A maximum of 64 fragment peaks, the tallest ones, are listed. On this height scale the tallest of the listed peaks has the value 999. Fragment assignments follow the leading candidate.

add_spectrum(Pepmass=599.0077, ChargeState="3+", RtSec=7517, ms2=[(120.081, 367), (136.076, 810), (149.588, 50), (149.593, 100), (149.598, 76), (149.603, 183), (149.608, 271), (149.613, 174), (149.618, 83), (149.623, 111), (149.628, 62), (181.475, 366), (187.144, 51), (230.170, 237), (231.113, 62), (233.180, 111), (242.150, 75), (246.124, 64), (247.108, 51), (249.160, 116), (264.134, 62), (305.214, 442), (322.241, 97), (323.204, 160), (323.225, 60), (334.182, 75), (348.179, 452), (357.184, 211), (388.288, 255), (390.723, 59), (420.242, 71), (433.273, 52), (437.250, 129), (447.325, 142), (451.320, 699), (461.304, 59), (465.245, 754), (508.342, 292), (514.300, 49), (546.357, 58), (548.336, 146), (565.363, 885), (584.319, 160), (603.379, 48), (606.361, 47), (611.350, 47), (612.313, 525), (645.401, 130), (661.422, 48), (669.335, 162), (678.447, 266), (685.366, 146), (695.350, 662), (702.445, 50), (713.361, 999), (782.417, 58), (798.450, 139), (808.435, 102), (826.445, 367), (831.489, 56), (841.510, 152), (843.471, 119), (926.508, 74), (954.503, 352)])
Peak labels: 451.320 -> y1, 565.363 -> y2, 678.447 -> y3, 841.510 -> y4, 465.245 -> b1, 612.313 -> b2, 713.361 -> b3, 826.445 -> b4, 954.503 -> b5, 548.336 -> y2-NH3, 661.422 -> y3-NH3, 695.350 -> b3-H2O, 808.435 -> b4-H2O, 437.250 -> a1, 584.319 -> a2, 685.366 -> a3, 798.450 -> a4, 926.508 -> a5, 242.150 -> int LQ, 120.081 -> Imm-F, 136.076 -> Imm-Y, 305.214 -> intact tag
Leading candidate: (tmtpro)-C(cam)FTLQYLNK(tmtpro)
Conf.: confident
PTMs: a TMTpro tag on the N-terminus, carbamidomethylation on C1 and a TMTpro tag on K9
Theoretical neutral mass: 1793.9995 Da
Precursor error: +1.0 ppm
Explained intensity: 62%
Backbone bonds with an ion: 8 of 8
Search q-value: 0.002
Peptide ends: one end was not made by the enzyme

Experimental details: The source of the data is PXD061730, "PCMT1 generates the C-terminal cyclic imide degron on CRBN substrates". The study covers Homo sapiens and Mus musculus. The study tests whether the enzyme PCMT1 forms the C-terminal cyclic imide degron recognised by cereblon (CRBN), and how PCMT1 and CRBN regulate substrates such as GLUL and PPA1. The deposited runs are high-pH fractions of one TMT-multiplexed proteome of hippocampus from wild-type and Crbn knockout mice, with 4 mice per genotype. Conditions of this sample: run type: fraction series; material: hippocampus; tmt channels: wild type and Crbn knockout mice (4 each); fraction: 10. Protease: trypsin. Note that the data were acquired on Orbitrap Eclipse with HCD fragmentation.